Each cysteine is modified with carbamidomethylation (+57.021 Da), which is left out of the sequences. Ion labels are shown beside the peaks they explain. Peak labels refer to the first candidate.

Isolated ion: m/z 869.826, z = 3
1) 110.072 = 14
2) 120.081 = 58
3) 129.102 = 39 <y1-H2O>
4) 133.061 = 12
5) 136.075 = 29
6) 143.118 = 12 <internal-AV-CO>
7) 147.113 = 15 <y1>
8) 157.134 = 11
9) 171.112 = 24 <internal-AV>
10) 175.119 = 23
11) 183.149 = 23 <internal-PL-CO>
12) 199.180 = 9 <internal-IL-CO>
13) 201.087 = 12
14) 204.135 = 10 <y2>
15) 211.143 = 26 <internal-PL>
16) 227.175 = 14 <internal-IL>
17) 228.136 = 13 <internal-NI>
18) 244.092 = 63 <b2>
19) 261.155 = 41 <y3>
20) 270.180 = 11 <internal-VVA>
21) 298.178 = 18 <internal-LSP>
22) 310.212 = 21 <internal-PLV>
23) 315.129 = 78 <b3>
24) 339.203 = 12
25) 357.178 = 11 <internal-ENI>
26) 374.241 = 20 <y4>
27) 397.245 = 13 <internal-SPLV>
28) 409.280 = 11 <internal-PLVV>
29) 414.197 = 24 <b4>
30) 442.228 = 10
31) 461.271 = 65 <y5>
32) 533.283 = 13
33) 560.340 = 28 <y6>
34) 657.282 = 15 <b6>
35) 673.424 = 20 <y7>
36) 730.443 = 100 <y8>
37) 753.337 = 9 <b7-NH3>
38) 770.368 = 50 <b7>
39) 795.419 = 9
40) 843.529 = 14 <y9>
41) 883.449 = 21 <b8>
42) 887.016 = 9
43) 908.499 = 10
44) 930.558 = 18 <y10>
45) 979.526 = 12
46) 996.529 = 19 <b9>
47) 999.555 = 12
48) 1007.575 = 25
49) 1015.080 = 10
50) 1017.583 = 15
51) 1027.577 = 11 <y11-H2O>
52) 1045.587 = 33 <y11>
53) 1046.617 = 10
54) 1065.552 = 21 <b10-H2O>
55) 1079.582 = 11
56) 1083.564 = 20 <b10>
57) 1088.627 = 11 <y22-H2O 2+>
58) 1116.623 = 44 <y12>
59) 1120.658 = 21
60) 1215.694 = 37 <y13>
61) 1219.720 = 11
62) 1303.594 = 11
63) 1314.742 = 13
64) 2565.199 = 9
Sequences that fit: {"DQAVENILLSPLVVAS(+27.99)SLGLVSLGGK": 0.90}
Modified residues: formylation on S16 | Matched intensity: 73% | Backbone bonds with an ion: 21 of 25 | Source protein: Serpin H1 (Serpinh1, P19324) | Protein positions: 60-85 | Precursor neutral mass: 2606.456 Da

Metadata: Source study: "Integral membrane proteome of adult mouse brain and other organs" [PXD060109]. The sample was prepared from Mus musculus. Digest: trypsin.